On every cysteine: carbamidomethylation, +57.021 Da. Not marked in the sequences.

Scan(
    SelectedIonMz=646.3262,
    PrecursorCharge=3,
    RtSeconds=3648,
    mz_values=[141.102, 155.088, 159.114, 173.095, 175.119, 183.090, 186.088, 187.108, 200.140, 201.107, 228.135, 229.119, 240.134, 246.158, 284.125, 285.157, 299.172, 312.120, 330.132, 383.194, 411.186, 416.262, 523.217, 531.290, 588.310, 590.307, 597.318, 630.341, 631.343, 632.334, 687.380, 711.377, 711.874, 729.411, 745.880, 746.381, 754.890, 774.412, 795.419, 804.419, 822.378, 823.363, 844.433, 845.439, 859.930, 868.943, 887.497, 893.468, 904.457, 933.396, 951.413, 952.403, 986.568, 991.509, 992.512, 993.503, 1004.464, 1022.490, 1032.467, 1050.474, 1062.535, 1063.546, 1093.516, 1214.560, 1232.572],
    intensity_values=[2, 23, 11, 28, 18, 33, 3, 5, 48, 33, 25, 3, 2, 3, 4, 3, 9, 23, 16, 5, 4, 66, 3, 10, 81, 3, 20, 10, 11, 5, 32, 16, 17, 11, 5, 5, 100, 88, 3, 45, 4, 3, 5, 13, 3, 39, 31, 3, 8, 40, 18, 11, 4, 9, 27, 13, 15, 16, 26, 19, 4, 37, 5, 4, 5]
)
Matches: {"EAEVSEVGQVLSVGDGIAR, carrying a sodium ion in place of a proton (+21.982 Da) at an undetermined site": "strong, 90%"}
Observed mass: 1935.957 Da
Fragment annotation: 175.119 is y(1), 246.158 is y(2), 416.262 is y(4), 531.290 is y(5), 588.310 is y(6), 687.380 is y(7), 774.412 is y(8), 887.497 is y(9), 986.568 is y(10), 711.377 is y(14)++, 754.890 is y(15)++, 804.419 is y(16)++, 868.943 is y(17)++, 904.457 is y(18)++, 330.132 is b(3), 951.413 is b(9), 1050.474 is b(10), 745.880 is y(15)-H2O++, 746.381 is y(15)-NH3++, 795.419 is y(16)-H2O++, 859.930 is y(17)-H2O++, 312.120 is b(3)-H2O, 411.186 is b(4)-H2O, 933.396 is b(9)-H2O, 1032.467 is b(10)-H2O, 1232.572 is b(12)-H2O, 173.095 is a(2), 159.114 is internal VS-CO, 186.088 is internal GQ, 187.108 is internal VS, 200.140 is internal QV-CO, 228.135 is internal QV, 229.119 is internal EV, 285.157 is internal VGQ, 711.874 is y(14)++ iso1

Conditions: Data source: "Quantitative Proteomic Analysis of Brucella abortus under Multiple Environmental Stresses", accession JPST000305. Species of origin: Brucella abortus. Cells were washed, sonicated in lysis buffer, then proteins were reduced, alkylated and trypsin-digested in solution. Nano-LC C18, 195 min gradient, Q Exactive HF, data-dependent top-15 HCD, label-free quantification with Proteome Discoverer/SEQUEST. Conditions of this sample: strain: 104-M; material: cells. Peptides were produced with trypsin as the protease.